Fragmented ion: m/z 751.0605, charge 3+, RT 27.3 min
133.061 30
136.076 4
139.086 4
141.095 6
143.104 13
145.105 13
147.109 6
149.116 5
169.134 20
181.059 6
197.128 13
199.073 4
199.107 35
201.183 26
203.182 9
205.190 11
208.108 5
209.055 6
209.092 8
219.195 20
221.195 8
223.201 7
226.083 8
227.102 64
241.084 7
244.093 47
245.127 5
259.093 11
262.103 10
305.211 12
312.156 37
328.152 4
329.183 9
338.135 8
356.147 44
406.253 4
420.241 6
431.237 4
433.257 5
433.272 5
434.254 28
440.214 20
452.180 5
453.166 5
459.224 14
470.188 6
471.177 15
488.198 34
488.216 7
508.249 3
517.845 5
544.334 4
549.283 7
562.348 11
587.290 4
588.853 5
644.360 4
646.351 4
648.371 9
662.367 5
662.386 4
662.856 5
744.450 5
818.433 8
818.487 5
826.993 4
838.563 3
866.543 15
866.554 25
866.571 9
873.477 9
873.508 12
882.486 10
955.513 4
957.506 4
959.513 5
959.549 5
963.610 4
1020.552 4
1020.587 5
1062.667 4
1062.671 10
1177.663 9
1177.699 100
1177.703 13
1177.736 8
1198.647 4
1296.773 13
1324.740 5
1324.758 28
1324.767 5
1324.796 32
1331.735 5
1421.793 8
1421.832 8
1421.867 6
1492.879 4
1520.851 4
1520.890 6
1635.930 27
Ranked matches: {"[iTRAQ8plex]-EK[iTRAQ8plex]PVDFPVDQPEEN": "firm"}
Modified residues: an iTRAQ 8-plex tag on the N-terminus and an iTRAQ 8-plex tag on K2; Chemical formula: C86[13C]14H155N23[15N]2O33; Organism: Felis catus; Neutral mass: 2250.160 Da
Peak annotations: 133.061 = y1 | 244.093 = y2-H2O | 262.103 = y2 | 305.211 = tag ion | 312.156 = int PVD | 338.135 = int PEE-H2O | 356.147 = int PEE | 434.254 = b1 | 440.214 = int PVDQ | 459.224 = int PVDF | 470.188 = y4-H2O | 488.198 = y4 | 744.450 = int K[iTRAQ8plex]PVD | 838.563 = a2 | 866.554 = b2 | 882.486 = b10^2 | 963.610 = b3 | 1062.671 = b4 | 1177.703 = b5 | 1296.773 = a6 | 1324.767 = b6 | 1421.832 = b7 | 1520.890 = b8 | 1635.930 = b9

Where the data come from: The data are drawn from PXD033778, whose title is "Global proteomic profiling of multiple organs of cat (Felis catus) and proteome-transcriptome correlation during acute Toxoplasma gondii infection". Species of origin: Felis catus. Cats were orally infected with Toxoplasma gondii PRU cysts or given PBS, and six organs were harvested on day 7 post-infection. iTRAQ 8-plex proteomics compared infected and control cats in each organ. Recorded for this sample: time: 7 days post-infection. The digesting enzyme was trypsin. Acquired on TripleTOF 5600.